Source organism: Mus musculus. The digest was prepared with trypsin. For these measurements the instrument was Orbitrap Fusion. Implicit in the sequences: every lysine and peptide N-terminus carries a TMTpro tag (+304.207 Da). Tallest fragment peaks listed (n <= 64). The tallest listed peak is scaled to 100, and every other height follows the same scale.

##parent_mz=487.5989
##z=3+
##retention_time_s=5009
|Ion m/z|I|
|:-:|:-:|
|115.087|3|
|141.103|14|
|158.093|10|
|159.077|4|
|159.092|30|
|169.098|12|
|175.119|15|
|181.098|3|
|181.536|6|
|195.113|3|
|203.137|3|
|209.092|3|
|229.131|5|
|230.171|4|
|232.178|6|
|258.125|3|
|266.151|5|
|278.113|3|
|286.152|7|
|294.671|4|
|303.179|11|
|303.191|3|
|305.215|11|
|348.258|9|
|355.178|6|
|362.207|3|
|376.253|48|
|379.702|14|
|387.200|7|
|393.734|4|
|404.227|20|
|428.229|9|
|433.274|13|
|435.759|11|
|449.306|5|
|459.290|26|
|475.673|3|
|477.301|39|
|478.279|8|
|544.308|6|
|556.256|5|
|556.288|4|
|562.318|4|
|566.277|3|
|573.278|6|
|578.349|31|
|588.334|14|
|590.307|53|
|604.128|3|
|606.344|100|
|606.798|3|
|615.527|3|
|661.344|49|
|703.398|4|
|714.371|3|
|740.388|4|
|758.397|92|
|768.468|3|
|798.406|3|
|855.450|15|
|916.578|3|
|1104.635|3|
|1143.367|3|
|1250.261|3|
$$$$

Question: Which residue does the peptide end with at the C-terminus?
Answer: Arginine, R.

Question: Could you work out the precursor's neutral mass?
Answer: 1459.775 Da [(m/z − 1.00728) × 3].

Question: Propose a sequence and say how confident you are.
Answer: ATEPPAWTGAR - 0.99

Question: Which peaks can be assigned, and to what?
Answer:
175.119 y1
303.179 y3
404.227 y4
590.307 y5
661.344 y6
758.397 y7
379.702 y7²⁺
855.450 y8
428.229 y8²⁺
376.253 b1
477.301 b2
606.344 b3
703.398 b4
158.093 y1-NH3
229.131 y2-NH3
286.152 y3-NH3
387.200 y4-NH3
573.278 y5-NH3
740.388 y7-H2O
459.290 b2-H2O
588.334 b3-H2O
348.258 a1
449.306 a2
578.349 a3
141.103 internal-PA-CO
159.077 internal-TG
169.098 internal-PA
195.113 internal-PP
258.125 internal-AW
266.151 internal-PPA
355.178 internal-PAW
159.092 immonium W
305.215 intact tag

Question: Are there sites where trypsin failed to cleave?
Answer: There are none.

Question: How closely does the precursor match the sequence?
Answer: The error is +0.3 ppm relative to the theoretical m/z of 487.5987.

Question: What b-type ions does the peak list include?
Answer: b1, b2, b3 and b4.